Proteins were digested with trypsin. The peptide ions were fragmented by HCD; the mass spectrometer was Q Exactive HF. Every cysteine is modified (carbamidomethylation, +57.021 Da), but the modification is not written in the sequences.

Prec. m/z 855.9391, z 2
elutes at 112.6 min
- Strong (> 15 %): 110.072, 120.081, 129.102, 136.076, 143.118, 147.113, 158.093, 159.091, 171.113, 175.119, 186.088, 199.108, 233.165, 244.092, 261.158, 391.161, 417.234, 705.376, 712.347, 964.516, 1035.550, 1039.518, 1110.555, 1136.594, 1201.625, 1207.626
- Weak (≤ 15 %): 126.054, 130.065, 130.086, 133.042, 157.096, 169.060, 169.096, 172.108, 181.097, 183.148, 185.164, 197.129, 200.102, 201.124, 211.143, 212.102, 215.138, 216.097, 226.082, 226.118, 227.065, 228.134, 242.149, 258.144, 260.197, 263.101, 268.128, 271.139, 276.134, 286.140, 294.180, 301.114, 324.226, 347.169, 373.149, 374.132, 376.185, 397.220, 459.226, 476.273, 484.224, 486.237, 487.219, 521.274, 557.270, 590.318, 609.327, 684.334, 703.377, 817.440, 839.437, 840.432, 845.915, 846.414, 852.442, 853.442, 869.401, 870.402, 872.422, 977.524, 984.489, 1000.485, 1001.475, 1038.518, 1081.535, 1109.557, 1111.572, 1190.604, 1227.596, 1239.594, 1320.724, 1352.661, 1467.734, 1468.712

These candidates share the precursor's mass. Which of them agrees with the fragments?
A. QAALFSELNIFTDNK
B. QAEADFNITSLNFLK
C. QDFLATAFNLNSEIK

C
The number of matched b and y ions is 6 for A, 3 for B and 12 for C.

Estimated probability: 99%
Annotated peaks: 147.113: y1 +K; 260.197: y2 +I; 476.273: y4 +SE; 590.318: y5 +N; 817.440: y7 +NL; 964.516: y8 +F; 1035.550: y9 +A; 1136.594: y10 +T; 1207.626: y11 +A; 1320.724: y12 +L; 244.092: b2 +QD; 391.161: b3 +F; 129.102: y1-H2O; 130.086: y1-NH3; 1190.604: y11-NH3; 226.082: b2-H2O; 227.065: b2-NH3; 373.149: b3-H2O; 374.132: b3-NH3; 486.237: b4-H2O; 487.219: b4-NH3; 557.270: b5-H2O; 216.097: a2; 376.185: int DFL; 120.081: immonium F